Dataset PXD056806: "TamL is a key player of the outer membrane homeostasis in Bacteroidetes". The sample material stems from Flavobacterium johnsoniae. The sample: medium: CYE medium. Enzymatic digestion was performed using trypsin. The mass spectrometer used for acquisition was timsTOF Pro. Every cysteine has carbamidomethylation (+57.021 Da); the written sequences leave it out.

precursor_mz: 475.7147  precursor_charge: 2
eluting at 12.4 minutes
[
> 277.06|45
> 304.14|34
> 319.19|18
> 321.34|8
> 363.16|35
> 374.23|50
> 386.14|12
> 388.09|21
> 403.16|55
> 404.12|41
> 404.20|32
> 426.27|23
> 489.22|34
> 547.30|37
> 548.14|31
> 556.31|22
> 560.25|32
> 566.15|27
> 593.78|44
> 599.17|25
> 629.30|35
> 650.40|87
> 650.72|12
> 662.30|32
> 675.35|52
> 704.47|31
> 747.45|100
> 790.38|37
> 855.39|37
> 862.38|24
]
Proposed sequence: CDQCIVR
ID confidence: 98%
Mods: only the fixed ones
Molecular formula: C36H63N13O13S2
Theoretical neutral mass: 949.4110 Da
Mass error: +4.1 ppm
Cleavages seen: 3 of 6
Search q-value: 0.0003
Order not fixed by the main ion series: C4-R7
Labelled peaks: y4 at 547.30; y5 at 675.35; y6 at 790.38; b3 at 404.12